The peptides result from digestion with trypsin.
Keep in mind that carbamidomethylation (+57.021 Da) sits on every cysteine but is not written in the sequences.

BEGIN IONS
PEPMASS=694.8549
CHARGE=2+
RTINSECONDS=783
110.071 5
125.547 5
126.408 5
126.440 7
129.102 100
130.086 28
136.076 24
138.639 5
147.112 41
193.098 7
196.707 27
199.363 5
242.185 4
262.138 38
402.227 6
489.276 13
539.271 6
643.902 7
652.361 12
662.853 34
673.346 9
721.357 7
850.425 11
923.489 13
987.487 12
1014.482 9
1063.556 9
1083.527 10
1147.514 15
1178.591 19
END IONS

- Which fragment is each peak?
  y1 147.112, y2 262.138, y7 850.425, y8 987.487, y9 1147.514, b2 242.185, b4 539.271, b5 652.361, b8 1014.482, y1-H2O 129.102, y1-NH3 130.086, y6-CH4SO 673.346, y8-CH4SO 923.489, y9-CH4SO 1083.527, b10-CH4SO 1178.591, parent-CH4SO 2+ 662.853, Imm-H 110.071

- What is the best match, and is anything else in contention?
  KLCHLM[+15.9949]TNIDK (99%)

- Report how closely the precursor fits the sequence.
  Expected m/z 694.8549; deviation 0.0 ppm.

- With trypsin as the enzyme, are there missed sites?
  1 missed: after K1.